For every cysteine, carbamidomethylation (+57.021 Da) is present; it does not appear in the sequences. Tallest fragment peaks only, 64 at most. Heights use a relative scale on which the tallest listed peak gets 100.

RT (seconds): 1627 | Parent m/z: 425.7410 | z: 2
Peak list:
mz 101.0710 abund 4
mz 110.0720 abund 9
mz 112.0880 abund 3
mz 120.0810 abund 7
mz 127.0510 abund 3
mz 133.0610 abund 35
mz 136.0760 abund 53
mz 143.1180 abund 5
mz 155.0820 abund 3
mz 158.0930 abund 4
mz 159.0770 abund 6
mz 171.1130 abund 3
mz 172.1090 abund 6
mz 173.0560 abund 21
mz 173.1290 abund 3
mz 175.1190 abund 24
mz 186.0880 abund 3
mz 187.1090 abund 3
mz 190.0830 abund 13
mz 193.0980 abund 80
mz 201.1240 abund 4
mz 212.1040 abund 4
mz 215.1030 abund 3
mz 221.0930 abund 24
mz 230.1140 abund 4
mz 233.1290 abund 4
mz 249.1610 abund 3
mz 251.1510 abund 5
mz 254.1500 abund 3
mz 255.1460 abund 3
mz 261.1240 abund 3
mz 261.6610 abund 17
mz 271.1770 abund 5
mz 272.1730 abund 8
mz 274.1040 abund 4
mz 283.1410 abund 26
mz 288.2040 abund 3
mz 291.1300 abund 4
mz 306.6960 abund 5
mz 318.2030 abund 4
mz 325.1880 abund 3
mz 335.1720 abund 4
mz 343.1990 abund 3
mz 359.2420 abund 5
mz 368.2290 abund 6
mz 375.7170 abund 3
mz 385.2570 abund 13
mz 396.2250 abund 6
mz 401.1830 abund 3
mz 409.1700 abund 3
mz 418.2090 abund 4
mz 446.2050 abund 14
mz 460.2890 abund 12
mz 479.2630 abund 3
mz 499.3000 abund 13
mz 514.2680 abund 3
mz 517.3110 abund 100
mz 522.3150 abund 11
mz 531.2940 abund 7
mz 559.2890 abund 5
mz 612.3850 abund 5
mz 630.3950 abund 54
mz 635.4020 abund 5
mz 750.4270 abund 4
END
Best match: GYIGTALR
Probability correct: 0.99
Other contenders: none found
Mods: none
Molecular formula: C38H63N11O11
Matched intensity: 58%
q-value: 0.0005
Peak labels:
- y1, 175.1190
- y2, 288.2040
- y3, 359.2420
- y4, 460.2890
- y5, 517.3110
- y6, 630.3950
- b2, 221.0930
- y1-17, 158.0930
- y2-17, 271.1770
- y5-18, 499.3000
- y6-18, 612.3850
- y6-18(2+), 306.6960
- a2, 193.0980
- int. IG-28, 143.1180
- int. GT, 159.0770
- int. IG, 171.1130
- int. GTA-18, 212.1040
- int. GTA, 230.1140
- int. IGTA, 343.1990
- imm(R-17), 112.0880
- imm(Y), 136.0760
Probably mixed in: VDLHLPR (2+), giving b2 215.1030, y2 272.1730, y3 385.2570, y4 522.3150, y5 635.4020, y6 750.4270

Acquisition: Species listed for the study: Homo sapiens and Mycobacterium tuberculosis H37Rv. Recorded for this sample: material: exhaled breath condensate; extract: total protein, trypsin digest. enzyme=trypsin. What were the spectra measured on? Q Exactive HF-X.